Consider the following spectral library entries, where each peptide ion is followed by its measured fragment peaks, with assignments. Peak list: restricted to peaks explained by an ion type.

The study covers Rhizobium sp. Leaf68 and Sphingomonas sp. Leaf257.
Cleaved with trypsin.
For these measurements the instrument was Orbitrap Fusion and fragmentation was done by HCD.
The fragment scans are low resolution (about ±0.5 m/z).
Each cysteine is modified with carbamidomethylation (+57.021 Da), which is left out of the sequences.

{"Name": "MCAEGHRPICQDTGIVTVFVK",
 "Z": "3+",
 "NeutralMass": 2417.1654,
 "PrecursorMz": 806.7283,
 "mzs": [120.11, 129.07, 147.10, 246.20, 292.06, 393.34, 593.22, 607.12, 643.28, 728.39, 763.36, 864.06, 867.15, 913.68, 939.25, 955.07, 964.18, 1004.63, 1013.97, 1028.76, 1064.34, 1087.13],
 "intensities": [38, 16, 22, 31, 31, 44, 23, 15, 14, 37, 29, 42, 22, 40, 14, 81, 100, 24, 19, 63, 98, 16],
 "annotation": ["immonium F", "y1-H2O", "y1", "y2", "b2", "y3", "y5", "b10++", "y17+++ or b17+++", "b12++", "y20+++", "b15++", "y15++", "b16++", "b8", "b17-H2O++ or y17-H2O++", "y17++ or b17++", "b18-H2O++", "b18++", "y18++", "y19++", "b19++"]}
Certainty: confident, 99%

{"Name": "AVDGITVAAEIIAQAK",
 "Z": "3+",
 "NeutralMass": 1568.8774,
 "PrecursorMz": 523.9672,
 "mzs": [129.14, 143.10, 171.16, 218.16, 265.73, 286.11, 328.27, 329.21, 343.21, 346.24, 417.30, 428.27, 530.33, 531.30, 539.34, 557.24, 568.47, 638.42, 643.41, 644.38, 656.31, 772.50, 843.54, 914.59],
 "intensities": [6, 39, 16, 14, 20, 9, 6, 8, 8, 7, 40, 6, 100, 14, 10, 8, 8, 10, 37, 7, 6, 17, 13, 15],
 "annotation": ["y1-H2O", "a2", "b2", "y2", "y5++", "b3", "y3-H2O", "y3-NH3", "b4", "y3", "y4", "a5", "y5", "y5 iso1", "b6-H2O", "b6", "b12-H2O++", "b7-H2O", "y6", "y6 iso1", "b7", "y7", "y8", "y9"]}
Certainty: confident, 99%

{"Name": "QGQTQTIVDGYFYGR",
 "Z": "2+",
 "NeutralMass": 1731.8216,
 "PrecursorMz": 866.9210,
 "mzs": [136.10, 186.16, 232.20, 296.25, 297.12, 314.05, 395.43, 398.26, 415.26, 525.29, 542.38, 545.40, 762.33, 858.01, 877.38, 878.36, 976.45, 977.55, 1089.48],
 "intensities": [17, 14, 16, 13, 42, 38, 19, 30, 25, 16, 24, 25, 93, 100, 46, 19, 78, 12, 34],
 "annotation": ["immonium Y", "b2", "y2", "b3-H2O", "b3-NH3", "b3", "y3", "b4-NH3", "b4", "b5-H2O or y4-NH3", "y4", "y9++", "y6", "p-H2O++", "y7", "y7 iso1", "y8", "y8 iso1", "y9"]}
Certainty: confident, 99%